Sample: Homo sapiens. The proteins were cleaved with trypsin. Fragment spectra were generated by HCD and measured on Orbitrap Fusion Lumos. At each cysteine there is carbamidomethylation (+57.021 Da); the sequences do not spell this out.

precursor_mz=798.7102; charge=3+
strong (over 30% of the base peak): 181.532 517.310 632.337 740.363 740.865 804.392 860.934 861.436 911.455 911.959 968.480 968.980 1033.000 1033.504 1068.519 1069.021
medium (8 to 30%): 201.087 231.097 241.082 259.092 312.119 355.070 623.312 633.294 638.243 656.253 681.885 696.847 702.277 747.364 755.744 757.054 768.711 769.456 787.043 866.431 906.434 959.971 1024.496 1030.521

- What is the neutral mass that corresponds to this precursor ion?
  Result 2393.109 Da; calc: (m/z − 1.00728) × 3.

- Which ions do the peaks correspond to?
  m/z 517.31: y5
m/z 632.34: y6
m/z 747.36: y7
m/z 623.31: y11 2+
m/z 696.85: y12 2+
m/z 740.36: y13 2+
m/z 804.39: y14 2+
m/z 860.93: y15 2+
m/z 911.46: y16 2+
m/z 968.48: y17 2+
m/z 1033.00: y18 2+
m/z 1068.52: y19 2+
m/z 259.09: b2
m/z 959.97: y17-NH3 2+
m/z 1024.50: y18-NH3 2+
m/z 241.08: b2-H2O
m/z 312.12: b3-H2O
m/z 656.25: b6-H2O
m/z 231.10: a2
m/z 201.09: int EA
m/z 740.87: y13 2+ M+1
m/z 861.44: y15 2+ M+1
m/z 911.96: y16 2+ M+1
m/z 968.98: y17 2+ M+1
m/z 1033.50: y18 2+ M+1
m/z 1069.02: y19 2+ M+1

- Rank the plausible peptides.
    EEAENTLQSFRQDVDN[Deamidated]ASLAR, probability 99%